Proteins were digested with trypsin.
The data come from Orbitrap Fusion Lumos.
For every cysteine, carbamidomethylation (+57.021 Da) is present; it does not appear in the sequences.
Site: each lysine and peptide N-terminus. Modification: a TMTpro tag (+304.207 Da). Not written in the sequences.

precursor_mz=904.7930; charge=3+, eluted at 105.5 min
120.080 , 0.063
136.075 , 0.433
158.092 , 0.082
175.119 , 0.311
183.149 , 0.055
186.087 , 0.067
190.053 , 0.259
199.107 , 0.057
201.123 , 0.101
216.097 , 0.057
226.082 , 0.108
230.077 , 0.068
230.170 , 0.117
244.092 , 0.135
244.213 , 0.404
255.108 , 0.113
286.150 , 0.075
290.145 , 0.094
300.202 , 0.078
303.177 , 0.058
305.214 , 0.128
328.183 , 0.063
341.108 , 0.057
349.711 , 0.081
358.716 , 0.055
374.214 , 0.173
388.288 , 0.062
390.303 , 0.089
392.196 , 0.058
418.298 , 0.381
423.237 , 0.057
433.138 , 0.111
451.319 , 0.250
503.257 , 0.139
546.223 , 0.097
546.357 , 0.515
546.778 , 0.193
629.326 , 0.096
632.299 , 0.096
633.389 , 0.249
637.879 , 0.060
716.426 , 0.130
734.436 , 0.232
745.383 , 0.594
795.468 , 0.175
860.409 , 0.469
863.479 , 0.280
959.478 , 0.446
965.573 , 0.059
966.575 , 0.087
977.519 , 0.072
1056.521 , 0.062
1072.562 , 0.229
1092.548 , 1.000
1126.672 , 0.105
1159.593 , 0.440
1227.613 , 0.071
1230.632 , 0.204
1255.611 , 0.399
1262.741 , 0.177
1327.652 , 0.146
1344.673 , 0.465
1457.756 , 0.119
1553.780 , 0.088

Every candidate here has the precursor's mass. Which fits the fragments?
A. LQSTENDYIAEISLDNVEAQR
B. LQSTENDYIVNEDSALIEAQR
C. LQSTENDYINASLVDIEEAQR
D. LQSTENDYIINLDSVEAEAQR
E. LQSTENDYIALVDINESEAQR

C; LQSTENDYINASLVDIEEAQR. The b and y ions that match come to 14 for A, 14 for B, 22 for C, 14 for D and 14 for E.

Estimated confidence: 0.99
Peak annotations: 175.12 (y1), 303.18 (y2), 374.21 (y3), 503.26 (y4), 632.30 (y5), 745.38 (y6), 860.41 (y7), 959.48 (y8), 1072.56 (y9), 1159.59 (y10), 1230.63 (y11), 1344.67 (y12), 1457.76 (y13), 418.30 (b1), 546.36 (b2), 633.39 (b3), 734.44 (b4), 863.48 (b5), 977.52 (b6), 1092.55 (b7), 1255.61 (b8), 1553.78 (b11), 158.09 (y1-NH3), 286.15 (y2-NH3), 1327.65 (y12-NH3), 716.43 (b4-H2O), 390.30 (a1), 1227.61 (a8), 186.09 (internal-NA), 201.12 (internal-SL), 216.10 (internal-QS), 226.08 (internal-EN-H2O), 230.08 (internal-ND), 244.09 (internal-EN), 136.08 (Imm-Y), 305.21 (intact tag)